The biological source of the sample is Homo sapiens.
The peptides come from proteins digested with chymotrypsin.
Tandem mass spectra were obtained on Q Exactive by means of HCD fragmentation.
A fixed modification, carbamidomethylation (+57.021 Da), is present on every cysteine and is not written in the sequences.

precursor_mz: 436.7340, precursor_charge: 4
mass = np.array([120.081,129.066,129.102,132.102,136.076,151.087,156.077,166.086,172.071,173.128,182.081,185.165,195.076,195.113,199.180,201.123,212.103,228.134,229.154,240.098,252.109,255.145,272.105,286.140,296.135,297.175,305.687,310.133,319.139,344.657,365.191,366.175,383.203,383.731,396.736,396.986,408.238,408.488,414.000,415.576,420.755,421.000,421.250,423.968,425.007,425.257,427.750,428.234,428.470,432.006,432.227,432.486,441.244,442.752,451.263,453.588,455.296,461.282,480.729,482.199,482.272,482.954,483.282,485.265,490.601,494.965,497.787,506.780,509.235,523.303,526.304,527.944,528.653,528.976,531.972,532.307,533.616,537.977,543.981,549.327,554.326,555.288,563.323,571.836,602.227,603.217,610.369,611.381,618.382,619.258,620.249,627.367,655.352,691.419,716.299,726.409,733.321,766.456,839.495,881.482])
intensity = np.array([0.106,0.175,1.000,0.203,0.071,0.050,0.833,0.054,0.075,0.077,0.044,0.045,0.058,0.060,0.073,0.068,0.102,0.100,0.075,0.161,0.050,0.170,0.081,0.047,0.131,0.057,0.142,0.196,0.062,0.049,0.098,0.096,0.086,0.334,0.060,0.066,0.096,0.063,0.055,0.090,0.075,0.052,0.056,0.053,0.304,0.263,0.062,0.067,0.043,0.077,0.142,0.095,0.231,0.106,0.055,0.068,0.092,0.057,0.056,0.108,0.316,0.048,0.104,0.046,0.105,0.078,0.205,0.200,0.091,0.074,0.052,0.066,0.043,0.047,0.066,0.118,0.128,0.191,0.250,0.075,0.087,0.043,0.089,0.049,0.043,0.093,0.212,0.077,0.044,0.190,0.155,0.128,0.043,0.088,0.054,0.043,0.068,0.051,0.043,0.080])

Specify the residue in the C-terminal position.
The residue is histidine (H).

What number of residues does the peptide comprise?
The peptide is 15 residues long.

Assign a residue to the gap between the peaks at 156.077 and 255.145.
Difference 99.068, in line with valine (V) (residue mass 99.068).

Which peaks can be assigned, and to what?
156.077	y1
240.098	b2-NH3
255.145	y2
286.140	internal IDG
297.175	y5-NH3++
305.687	y5++
310.133	b5-H2O++
319.139	b5++
365.191	y3-H2O
366.175	y3-NH3
383.203	y3
383.731	y7++
415.576	y11+++
441.244	y8++
453.588	y12+++
455.296	internal VKVQ
480.729	b8-H2O++
482.199	b4-H2O
482.272	y4
497.787	y9++
554.326	y10++
610.369	y5
619.258	b5-H2O
733.321	b6-NH3
766.456	y7
881.482	y8

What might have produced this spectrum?
#1 QQENHIIDGVKVQVH [secure, 99%]

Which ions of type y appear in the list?
y1, y2, y3, y4, y5, y7, y8, y9, y10, y11 and y12.

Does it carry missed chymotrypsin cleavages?
Missed sites: 0.

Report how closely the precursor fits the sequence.
theoretical_mz=436.7339; error=+0.3 ppm.